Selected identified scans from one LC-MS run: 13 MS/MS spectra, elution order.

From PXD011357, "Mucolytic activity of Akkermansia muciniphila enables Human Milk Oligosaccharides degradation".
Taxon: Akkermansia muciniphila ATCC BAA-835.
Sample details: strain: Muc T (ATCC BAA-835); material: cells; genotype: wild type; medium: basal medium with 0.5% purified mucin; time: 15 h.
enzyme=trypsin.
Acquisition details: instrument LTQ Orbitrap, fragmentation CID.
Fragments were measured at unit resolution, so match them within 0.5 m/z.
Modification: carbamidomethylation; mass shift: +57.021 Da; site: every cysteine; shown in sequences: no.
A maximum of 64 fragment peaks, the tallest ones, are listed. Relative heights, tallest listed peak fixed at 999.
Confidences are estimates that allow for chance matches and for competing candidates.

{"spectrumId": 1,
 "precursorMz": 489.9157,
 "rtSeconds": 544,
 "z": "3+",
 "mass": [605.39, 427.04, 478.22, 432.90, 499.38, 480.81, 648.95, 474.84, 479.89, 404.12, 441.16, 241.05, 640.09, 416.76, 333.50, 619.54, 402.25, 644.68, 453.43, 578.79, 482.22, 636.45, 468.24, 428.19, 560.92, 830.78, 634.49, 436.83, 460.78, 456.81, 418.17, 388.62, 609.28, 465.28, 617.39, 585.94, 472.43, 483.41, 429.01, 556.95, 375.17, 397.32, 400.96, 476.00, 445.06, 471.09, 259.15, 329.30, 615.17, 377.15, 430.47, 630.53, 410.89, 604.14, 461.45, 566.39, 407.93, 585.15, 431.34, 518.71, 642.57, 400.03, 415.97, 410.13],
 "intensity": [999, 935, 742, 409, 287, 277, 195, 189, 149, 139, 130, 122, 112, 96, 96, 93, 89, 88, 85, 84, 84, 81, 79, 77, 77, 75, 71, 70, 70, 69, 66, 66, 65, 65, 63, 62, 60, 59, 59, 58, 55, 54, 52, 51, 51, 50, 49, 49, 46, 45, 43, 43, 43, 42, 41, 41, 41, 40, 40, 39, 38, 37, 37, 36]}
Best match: GNSPDPSRPVAQSR
Conf.: high
Stretches of unproven order: G1-N2, P4-D5, P6-R14
Peak identities:
* 241.05 = b3-18
* 259.15 = b3
* 333.50 = y9^3
* 404.12 = y11^3
* 432.90 = y12^3
* 499.38 = y9^2
* 605.39 = y11^2
* 648.95 = y12^2

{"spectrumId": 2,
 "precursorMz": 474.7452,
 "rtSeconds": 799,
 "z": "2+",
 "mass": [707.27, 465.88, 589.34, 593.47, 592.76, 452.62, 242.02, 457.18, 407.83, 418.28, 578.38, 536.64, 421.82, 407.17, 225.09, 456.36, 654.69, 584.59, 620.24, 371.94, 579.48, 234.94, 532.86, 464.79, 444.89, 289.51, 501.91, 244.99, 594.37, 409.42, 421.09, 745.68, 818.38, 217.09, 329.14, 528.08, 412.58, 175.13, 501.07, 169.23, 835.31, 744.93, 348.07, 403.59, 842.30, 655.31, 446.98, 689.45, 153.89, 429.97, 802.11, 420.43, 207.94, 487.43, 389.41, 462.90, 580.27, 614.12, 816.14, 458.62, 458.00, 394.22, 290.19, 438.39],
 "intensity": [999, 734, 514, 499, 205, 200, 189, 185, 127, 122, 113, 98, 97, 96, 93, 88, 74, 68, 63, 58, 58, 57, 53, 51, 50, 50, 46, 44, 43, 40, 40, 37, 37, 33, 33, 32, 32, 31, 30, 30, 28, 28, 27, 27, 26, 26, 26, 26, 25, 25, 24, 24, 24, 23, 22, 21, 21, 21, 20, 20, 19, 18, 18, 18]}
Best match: LQSGEMGVK
Conf.: fairly high
Stretches of unproven order: G4-K9
Peak identities:
* 225.09 = b2-17
* 242.02 = b2
* 329.14 = b3
* 418.28 = y8^2
* 465.88 = precursor-18^2
* 620.24 = y6
* 707.27 = y7
* 818.38 = y8-17
* 835.31 = y8

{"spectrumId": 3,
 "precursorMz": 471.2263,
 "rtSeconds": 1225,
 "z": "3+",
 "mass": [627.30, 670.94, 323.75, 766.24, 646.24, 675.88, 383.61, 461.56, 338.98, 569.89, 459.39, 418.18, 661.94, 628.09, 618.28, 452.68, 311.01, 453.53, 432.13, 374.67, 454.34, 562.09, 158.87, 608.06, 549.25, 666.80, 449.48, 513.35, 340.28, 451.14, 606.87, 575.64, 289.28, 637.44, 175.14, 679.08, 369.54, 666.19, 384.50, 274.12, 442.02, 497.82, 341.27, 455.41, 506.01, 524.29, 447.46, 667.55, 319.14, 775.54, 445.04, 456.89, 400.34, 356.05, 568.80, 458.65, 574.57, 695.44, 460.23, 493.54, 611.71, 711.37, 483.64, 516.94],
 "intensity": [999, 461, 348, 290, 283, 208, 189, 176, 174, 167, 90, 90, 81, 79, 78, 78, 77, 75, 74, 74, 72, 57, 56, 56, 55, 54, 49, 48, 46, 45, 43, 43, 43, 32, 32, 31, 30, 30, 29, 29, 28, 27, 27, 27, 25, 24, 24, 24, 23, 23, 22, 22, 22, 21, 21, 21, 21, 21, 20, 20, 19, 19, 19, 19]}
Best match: ASDIHIEPMENR
Conf.: high
Stretches of unproven order: I4-H5, I6-E7, E10-N11
Peak identities:
* 175.14 = y1
* 274.12 = b3
* 323.75 = y5^2
* 383.61 = b7^2
* 418.18 = y3
* 524.29 = b5
* 549.25 = y4
* 569.89 = y9^2
* 627.30 = y10^2
* 646.24 = y5
* 661.94 = y11-18^2
* 670.94 = y11^2
* 766.24 = b7

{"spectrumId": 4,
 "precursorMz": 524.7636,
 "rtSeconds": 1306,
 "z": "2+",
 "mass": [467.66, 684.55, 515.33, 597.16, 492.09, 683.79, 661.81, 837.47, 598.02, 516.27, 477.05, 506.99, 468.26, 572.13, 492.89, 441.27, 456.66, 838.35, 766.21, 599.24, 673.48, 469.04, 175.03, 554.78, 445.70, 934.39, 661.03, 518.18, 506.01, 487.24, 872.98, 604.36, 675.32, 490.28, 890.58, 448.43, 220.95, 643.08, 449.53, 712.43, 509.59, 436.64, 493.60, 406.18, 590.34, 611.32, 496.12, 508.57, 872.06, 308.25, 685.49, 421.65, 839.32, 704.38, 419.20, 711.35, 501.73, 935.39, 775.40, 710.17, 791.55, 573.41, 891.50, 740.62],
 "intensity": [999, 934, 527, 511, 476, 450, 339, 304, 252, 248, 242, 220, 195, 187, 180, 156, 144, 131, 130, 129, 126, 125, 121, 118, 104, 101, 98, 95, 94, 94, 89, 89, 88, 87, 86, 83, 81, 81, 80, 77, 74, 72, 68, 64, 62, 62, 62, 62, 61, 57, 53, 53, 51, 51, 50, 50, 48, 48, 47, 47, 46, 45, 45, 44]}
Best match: GTWNIASGSR
Conf.: high
Stretches of unproven order: S7-S9
Peak identities:
* 175.03 = y1
* 406.18 = y4
* 441.27 = b4-18
* 445.70 = y8^2
* 477.05 = y5
* 496.12 = y9^2
* 515.33 = precursor-18^2
* 572.13 = b5
* 590.34 = y6
* 643.08 = b6
* 704.38 = y7
* 712.43 = b7-18
* 890.58 = y8
* 891.50 = y8 13C

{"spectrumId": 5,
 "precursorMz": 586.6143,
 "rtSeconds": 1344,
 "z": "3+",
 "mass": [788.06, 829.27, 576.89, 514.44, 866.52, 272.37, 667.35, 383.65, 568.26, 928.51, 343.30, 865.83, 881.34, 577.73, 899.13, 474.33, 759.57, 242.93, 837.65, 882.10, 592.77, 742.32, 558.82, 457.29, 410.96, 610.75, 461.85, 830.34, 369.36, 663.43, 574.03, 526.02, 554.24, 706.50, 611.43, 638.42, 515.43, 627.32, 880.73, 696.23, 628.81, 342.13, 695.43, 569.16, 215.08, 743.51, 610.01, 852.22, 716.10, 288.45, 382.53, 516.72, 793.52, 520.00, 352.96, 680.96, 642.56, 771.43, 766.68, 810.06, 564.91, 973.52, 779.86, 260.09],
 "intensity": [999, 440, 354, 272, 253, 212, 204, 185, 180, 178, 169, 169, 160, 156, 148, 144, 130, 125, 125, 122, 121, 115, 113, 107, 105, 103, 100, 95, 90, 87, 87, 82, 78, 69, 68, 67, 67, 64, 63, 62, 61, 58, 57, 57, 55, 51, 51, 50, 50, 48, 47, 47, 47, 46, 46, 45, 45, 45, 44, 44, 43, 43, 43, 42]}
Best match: AKPDEYFYGGGVQNGR
Conf.: fairly high
Stretches of unproven order: A1-K2, P3-G10, G11-V12, Q13-R16
Peak identities:
* 215.08 = y2-17
* 457.29 = y4-17
* 474.33 = y4
* 564.91 = b10^2
* 779.86 = y14^2

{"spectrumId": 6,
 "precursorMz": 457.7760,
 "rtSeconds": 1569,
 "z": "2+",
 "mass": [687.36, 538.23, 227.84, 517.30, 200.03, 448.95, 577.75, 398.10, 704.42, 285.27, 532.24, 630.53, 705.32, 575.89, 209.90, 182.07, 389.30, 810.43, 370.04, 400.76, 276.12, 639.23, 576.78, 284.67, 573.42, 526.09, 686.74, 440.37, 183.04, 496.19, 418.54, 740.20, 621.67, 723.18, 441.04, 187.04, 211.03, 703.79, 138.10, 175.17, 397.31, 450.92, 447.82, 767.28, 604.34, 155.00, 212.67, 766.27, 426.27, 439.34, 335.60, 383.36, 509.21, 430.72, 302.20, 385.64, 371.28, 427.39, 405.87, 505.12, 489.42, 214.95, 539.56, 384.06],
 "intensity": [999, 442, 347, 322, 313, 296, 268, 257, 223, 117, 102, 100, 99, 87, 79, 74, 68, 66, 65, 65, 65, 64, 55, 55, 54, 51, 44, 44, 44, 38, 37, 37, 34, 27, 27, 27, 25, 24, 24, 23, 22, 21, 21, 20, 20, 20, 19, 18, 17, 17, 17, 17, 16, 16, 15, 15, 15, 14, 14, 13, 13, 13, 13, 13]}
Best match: NLGIQLTR
Conf.: high
Stretches of unproven order: none
Peak identities:
* 175.17 = y1
* 200.03 = a2
* 227.84 = b2
* 276.12 = y2
* 285.27 = b3
* 389.30 = y3
* 398.10 = b4
* 400.76 = y7^2
* 448.95 = precursor-18^2
* 517.30 = y4
* 630.53 = y5
* 639.23 = b6
* 687.36 = y6

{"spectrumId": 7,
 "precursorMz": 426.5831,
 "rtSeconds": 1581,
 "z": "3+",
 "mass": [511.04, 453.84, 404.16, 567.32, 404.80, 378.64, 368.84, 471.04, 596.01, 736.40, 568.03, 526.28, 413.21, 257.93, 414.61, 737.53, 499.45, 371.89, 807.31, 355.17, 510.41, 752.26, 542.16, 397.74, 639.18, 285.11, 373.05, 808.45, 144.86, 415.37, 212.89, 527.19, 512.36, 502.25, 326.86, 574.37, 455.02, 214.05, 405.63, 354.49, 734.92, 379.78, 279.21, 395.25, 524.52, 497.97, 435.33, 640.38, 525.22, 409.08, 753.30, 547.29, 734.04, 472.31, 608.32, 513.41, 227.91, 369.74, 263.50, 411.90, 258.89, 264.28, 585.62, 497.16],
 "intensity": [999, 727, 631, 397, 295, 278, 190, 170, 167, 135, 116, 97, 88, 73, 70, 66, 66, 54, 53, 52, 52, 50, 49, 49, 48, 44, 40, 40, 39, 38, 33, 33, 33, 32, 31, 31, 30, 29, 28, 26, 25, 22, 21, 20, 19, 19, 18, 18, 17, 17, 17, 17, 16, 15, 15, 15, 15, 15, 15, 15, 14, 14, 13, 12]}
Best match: SGLNVAPIITHR
Conf.: high
Stretches of unproven order: P7-I8, T10-R12
Peak identities:
* 144.86 = b2
* 257.93 = b3
* 368.84 = y6^2
* 371.89 = b4
* 378.64 = y10^3
* 404.16 = y7^2
* 413.21 = y3
* 453.84 = y8^2
* 471.04 = b5
* 511.04 = y9^2
* 526.28 = y4
* 527.19 = y4 13C
* 542.16 = b6
* 567.32 = y10^2
* 596.01 = y11^2
* 736.40 = y6
* 737.53 = y6 13C
* 752.26 = b8
* 753.30 = b8 13C
* 807.31 = y7

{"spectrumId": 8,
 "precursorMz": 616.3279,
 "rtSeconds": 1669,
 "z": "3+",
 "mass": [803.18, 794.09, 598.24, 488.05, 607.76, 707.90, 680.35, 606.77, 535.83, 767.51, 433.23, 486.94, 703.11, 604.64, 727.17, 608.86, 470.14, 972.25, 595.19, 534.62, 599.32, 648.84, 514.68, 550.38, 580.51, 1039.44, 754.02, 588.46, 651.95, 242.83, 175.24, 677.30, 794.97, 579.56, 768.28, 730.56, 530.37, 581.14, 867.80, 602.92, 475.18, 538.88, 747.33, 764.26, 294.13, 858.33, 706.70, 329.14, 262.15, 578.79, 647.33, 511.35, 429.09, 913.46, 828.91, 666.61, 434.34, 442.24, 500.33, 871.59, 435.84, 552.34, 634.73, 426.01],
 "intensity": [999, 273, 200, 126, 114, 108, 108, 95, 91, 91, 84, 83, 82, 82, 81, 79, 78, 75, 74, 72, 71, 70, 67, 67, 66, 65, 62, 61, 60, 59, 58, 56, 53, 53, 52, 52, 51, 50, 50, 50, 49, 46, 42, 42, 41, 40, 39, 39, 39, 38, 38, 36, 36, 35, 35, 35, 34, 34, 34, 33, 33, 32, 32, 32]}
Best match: LEAENRPLNYLTGQTK
Conf.: fairly high
Stretches of unproven order: L1-E2, N5-Y10, L11-T12, G13-K16
Peak identities:
* 433.23 = y4
* 535.83 = y14^3
* 647.33 = y6
* 703.11 = y12^2
* 707.90 = b12^2
* 767.51 = y13^2
* 794.09 = y14-18^2
* 803.18 = y14^2

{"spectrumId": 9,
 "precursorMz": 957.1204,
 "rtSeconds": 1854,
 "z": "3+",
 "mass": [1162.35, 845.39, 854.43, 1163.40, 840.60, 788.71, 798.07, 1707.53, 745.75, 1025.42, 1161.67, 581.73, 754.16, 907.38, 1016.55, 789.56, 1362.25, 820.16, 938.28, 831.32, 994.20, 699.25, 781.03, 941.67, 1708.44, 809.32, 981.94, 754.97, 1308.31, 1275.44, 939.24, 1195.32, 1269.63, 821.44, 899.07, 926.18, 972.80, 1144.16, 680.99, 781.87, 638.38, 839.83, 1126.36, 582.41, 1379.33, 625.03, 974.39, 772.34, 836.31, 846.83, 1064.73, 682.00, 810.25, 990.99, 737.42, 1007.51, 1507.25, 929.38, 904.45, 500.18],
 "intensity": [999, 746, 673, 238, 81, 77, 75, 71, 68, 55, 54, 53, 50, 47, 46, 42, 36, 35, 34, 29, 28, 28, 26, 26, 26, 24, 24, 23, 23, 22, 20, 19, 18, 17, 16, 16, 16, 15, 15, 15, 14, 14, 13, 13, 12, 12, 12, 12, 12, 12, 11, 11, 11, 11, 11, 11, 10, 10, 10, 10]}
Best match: ALGYM[Oxidation]EKPCEIAQSIPASSPEDFNAK
Conf.: fairly high
Stretches of unproven order: A1-K7, P8-I11, A12-Q13, P16-A17, P20-K26
Peak identities:
* 581.73 = y11^2
* 754.16 = b13^2
* 788.71 = b14-18^2
* 809.32 = b7
* 810.25 = b7 13C
* 820.16 = y7
* 845.39 = b15-18^2
* 854.43 = b15^2
* 907.38 = y8
* 938.28 = b17^2
* 981.94 = b18^2
* 994.20 = y9
* 1025.42 = b19^2
* 1162.35 = y11
* 1163.40 = y11 13C
* 1275.44 = y12
* 1308.31 = b11
* 1707.53 = b15
* 1708.44 = b15 13C

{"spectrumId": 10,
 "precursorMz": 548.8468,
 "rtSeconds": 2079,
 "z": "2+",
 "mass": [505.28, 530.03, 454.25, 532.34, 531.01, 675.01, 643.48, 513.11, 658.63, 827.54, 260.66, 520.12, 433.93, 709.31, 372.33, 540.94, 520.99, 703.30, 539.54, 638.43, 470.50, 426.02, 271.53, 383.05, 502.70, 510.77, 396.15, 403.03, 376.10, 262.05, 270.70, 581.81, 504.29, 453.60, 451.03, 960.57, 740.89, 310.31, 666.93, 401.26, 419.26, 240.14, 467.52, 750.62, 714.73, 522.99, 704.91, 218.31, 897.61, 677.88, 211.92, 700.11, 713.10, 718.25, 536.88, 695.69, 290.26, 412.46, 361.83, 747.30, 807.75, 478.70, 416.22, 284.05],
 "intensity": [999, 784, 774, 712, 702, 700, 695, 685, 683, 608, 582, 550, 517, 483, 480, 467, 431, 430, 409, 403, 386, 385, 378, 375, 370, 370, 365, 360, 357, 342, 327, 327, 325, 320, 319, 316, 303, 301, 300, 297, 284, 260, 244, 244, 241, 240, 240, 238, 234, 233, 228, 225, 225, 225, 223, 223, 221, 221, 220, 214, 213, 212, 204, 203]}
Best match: GIVLAGGGALLR
Conf.: fairly high
Stretches of unproven order: G1-V3, L4-A5, G6-A9, L10-R12
Peak identities:
* 401.26 = y3
* 454.25 = b5
* 539.54 = precursor-18^2
* 643.48 = y7
* 827.54 = y9

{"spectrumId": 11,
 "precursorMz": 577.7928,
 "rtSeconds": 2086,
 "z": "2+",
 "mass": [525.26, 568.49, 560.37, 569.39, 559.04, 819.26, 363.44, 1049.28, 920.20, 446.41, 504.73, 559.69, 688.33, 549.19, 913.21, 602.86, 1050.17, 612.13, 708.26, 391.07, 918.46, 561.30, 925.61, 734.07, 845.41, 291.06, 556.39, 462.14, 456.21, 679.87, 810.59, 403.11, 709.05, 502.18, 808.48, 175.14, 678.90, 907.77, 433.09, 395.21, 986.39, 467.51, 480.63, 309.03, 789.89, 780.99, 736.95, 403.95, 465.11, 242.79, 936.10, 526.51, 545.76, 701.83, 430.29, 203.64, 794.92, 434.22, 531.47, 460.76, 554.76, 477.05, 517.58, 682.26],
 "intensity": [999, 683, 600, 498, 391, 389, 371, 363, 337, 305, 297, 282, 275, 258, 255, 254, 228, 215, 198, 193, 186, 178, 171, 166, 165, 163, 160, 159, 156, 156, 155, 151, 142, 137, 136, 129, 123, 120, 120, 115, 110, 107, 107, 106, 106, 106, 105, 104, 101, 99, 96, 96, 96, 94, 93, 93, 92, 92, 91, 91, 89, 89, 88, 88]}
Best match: IKGFLEMTES
Conf.: high
Stretches of unproven order: I1-K2, G3-F4
Peak identities:
* 446.41 = b4
* 525.26 = b9^2
* 559.04 = b5
* 568.49 = precursor-18^2
* 688.33 = b6
* 819.26 = b7
* 913.21 = y8
* 920.20 = b8
* 1049.28 = b9
* 1050.17 = b9 13C

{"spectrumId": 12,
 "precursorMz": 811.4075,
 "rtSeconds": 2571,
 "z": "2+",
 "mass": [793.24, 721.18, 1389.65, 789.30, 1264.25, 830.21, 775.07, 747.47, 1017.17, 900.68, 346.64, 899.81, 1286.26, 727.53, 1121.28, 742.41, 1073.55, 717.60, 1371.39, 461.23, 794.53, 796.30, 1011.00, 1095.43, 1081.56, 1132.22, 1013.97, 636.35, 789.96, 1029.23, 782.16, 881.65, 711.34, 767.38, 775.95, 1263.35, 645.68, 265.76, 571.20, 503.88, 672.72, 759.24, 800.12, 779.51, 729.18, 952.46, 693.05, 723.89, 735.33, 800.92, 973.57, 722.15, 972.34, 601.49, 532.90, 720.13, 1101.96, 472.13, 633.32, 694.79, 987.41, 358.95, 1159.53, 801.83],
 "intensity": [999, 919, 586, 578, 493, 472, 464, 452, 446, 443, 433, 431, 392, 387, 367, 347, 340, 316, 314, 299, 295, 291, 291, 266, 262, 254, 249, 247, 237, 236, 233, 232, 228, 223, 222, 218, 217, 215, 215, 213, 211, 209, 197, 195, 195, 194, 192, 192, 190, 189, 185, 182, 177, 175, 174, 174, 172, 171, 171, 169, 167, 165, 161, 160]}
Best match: ALGTFVMGAGLMDPNK
Conf.: fairly high
Stretches of unproven order: A1-G10, L11-K16
Peak identities:
* 472.13 = b5-18
* 571.20 = b6-18
* 717.60 = y6
* 759.24 = b8-18

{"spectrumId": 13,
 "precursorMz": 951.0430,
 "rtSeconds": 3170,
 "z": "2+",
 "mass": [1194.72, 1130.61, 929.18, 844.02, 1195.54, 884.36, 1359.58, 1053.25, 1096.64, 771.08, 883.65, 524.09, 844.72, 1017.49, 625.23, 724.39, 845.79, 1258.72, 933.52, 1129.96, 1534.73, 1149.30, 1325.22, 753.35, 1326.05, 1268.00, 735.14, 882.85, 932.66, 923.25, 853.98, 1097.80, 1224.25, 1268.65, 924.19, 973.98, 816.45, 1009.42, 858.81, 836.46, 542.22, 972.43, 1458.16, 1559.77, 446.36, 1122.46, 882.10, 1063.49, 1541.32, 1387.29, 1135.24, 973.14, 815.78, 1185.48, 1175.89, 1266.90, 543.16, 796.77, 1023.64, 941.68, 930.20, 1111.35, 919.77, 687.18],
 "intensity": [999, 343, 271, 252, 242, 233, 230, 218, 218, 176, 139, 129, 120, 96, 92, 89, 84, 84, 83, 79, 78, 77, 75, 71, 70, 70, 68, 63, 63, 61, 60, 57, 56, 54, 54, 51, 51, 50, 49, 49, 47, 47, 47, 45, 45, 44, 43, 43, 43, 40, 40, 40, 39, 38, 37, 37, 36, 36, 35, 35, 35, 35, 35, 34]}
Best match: EVLTVTQPADGIYLLLR
Conf.: fairly high
Stretches of unproven order: E1-L3, T4-V5, P8-G11, I12-R17
Peak identities:
* 524.09 = b5-18
* 542.22 = b5
* 625.23 = b6-18
* 753.35 = b7-18
* 771.08 = b7
* 1111.35 = b11
* 1130.61 = y10
* 1258.72 = y11
* 1359.58 = y12
* 1559.77 = y14